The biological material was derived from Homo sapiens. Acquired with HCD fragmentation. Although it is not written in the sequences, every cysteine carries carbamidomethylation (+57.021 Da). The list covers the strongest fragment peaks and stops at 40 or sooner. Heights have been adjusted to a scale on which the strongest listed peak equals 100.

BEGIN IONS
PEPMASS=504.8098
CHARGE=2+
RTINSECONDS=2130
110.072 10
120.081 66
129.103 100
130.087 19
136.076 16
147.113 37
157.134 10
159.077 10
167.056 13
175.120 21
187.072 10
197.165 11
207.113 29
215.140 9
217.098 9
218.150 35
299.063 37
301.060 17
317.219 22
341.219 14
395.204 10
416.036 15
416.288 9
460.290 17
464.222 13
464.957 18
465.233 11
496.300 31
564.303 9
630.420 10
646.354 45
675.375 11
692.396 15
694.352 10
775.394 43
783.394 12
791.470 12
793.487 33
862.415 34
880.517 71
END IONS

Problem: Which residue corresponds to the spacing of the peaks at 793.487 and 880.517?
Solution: Subtraction gives 87.030, which matches the residue mass of serine (S) (87.032).

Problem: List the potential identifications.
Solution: KSYTLVVAK, 0.99

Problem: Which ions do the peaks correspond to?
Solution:
m/z 129.103: y(1)-H2O
m/z 130.087: y(1)-NH3
m/z 136.076: immonium Y
m/z 147.113: y(1)
m/z 218.150: y(2)
m/z 317.219: y(3)
m/z 416.288: y(4)
m/z 465.233: internal SYTL
m/z 496.300: prec-NH3^2
m/z 630.420: y(6)
m/z 675.375: b(6)-NH3
m/z 692.396: b(6)
m/z 791.470: b(7)
m/z 793.487: y(7)
m/z 880.517: y(8)

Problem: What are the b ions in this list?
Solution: b6 and b7.

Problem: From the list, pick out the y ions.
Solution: y1, y2, y3, y4, y6, y7 and y8.